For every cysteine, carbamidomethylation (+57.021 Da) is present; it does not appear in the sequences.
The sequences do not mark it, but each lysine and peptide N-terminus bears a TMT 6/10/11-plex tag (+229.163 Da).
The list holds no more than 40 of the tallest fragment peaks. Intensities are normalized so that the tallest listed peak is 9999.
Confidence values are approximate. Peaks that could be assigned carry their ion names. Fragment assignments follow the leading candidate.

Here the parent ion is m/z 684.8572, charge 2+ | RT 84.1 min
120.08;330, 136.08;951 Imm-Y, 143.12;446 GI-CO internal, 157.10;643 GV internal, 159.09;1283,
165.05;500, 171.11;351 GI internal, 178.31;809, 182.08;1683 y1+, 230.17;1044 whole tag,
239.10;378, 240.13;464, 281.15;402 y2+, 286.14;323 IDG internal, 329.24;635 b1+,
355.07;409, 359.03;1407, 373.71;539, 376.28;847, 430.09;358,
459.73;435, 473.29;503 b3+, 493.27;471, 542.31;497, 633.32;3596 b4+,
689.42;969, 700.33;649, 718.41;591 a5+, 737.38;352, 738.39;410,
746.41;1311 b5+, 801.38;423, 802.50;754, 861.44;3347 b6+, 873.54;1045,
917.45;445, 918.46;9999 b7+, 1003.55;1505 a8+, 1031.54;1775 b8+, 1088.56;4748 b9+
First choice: VGSCIDGIGVY (0.99)
Elemental formula: C57[13C]4H98N13[15N]O19S; Error: +3.0 ppm; Intensity explained: 71%; Measured neutral mass: 1367.700 Da; Specificity: one end was not made by the enzyme

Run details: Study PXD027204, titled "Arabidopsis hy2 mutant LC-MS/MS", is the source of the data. Source species: Arabidopsis thaliana. The sample: strain: Col-4; material: seedlings; genotype: wild type; medium: half-strength Murashige and Skoog, 1% sucrose, agar; fraction: 5. Protein digestion was performed with trypsin. Spectra from Orbitrap Fusion Lumos, fragmentation method HCD.